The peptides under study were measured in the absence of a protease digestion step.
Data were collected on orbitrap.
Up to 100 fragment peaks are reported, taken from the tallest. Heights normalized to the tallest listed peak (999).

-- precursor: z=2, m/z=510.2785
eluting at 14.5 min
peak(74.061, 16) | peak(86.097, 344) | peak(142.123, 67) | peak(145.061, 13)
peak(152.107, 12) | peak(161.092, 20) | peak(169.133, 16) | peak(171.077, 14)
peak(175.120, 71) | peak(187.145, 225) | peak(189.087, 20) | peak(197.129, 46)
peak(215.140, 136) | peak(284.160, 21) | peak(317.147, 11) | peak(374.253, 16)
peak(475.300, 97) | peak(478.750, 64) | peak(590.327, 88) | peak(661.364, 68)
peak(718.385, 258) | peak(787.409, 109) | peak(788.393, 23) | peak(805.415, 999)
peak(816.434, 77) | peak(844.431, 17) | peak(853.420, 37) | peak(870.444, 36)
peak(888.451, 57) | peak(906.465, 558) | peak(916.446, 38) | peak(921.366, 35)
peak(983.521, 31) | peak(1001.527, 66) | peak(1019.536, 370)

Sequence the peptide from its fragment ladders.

The precursor ion at m/z 510.2785 carries charge 2+, so its neutral mass is 1018.542 Da.

Here is the y series, read from the C-terminus and starting from water plus a proton (19.018):
y1 175.120: +156.102 = R
y3 374.253: +199.133 = a mass that would fit A + K
y4 475.300: +101.047 = T
y5 590.327: +115.027 = D
y6 661.364: +71.037 = A
y7 718.385: +57.021 = G
y8 805.415: +87.030 = S
y9 906.465: +101.050 = T
Final y -> MH+: 113.08 = L/I

Result: LTSGADT[199.133 Da]R, incomplete where a mass is shown. L stands for leucine or isoleucine, which have the same mass.

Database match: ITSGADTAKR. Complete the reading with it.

AK weighs 199.132, for the gap of 199.133.
Its calculated mass is 1018.541 Da, and the precursor gives 1018.542.

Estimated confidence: confident
Interpreted peaks:
y8	805.415
y9	906.465
imm. L/I	86.097
y7	718.385
a2	187.145
b2	215.140
y8-H2O	787.409
y4	475.300
y5	590.327
y1	175.120
y6	661.364
y9-H2O	888.451
b2-H2O	197.129
y8-NH3	788.393
b3-H2O	284.160
int. TS	189.087
int. TS-CO	161.092
imm. T	74.061
y3	374.253
int. TS-H2O	171.077
int. SG	145.061
int. TSGA	317.147